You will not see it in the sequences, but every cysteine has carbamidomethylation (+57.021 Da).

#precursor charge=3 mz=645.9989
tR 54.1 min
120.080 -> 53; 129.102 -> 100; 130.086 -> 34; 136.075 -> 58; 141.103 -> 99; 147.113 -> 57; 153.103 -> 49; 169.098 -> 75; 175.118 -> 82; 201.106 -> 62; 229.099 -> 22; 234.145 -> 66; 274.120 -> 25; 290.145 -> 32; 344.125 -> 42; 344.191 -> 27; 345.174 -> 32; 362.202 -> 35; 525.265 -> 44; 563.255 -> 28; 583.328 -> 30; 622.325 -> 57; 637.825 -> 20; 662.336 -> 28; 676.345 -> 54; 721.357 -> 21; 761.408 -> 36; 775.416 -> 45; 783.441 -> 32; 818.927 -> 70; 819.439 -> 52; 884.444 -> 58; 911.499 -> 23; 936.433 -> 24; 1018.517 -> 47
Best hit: APMDSHGLRPVLHYQSK - firm, 99%
Modified residues: none | Molecular formula: C85H134N26O24S | Precursor mass error: -1.9 ppm | Share of listed intensity explained: 62% | Backbone bonds with an ion: 9 of 16 | Source protein: Integrin subunit alpha 5 (Itga5, A0A8I6A7G7) | Residues: 665-681 | Protein's organism: Rattus norvegicus | Measured neutral mass: 1934.975 Da
Interpreted peaks: 129.10 [y1-H2O] | 130.09 [y1-NH3] | 136.08 [Y immonium] | 141.10 [a2] | 147.11 [y1] | 169.10 [b2] | 201.11 [int PM-CO] | 229.10 [int PM] | 234.15 [y2] | 344.13 [int PMD] | 344.19 [y3-H2O] | 345.17 [y3-NH3] | 362.20 [y3] | 525.27 [y4] | 637.83 [b12(2+)] | 662.34 [y5] | 761.41 [y13(2+)] | 775.42 [y6] | 818.93 [y14(2+)] | 884.44 [y15(2+)]

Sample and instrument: Species of origin: Rattus norvegicus. The peptides result from digestion with trypsin. Spectrometer: Q Exactive.